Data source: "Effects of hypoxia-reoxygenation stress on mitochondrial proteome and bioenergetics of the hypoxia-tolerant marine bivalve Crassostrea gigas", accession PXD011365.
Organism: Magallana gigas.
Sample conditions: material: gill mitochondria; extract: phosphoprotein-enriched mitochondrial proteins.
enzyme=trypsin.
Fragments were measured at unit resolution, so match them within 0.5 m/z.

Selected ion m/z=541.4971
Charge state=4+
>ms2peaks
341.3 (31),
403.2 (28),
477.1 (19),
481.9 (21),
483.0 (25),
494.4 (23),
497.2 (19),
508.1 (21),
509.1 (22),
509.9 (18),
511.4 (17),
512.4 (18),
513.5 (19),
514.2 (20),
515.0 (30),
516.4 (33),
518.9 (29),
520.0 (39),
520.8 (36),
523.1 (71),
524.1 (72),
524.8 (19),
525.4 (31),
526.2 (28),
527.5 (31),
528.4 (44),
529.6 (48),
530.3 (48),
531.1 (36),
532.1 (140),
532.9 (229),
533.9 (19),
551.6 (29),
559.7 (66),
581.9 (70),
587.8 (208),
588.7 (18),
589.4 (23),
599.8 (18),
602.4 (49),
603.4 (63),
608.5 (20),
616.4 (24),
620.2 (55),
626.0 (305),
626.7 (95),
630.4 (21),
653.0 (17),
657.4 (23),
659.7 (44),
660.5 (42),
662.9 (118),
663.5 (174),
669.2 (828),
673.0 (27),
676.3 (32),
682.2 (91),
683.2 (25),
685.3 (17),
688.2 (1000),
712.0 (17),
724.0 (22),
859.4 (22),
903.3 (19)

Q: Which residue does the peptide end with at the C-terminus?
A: Lysine [K].

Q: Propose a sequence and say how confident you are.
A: TGEDEGQKSEDKSSENTPPK
Conf.: 0.99

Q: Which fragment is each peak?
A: y3 341.3; b4 403.2; b5 532.1; y16^3+ 587.8; y11^2+ 616.4; y17^3+ 626.0; y18^3+ 669.2; y19-H2O^3+ 682.2; y19^3+ 688.2; y13^2+ 724.0; y8 859.4

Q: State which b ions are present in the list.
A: b4 and b5.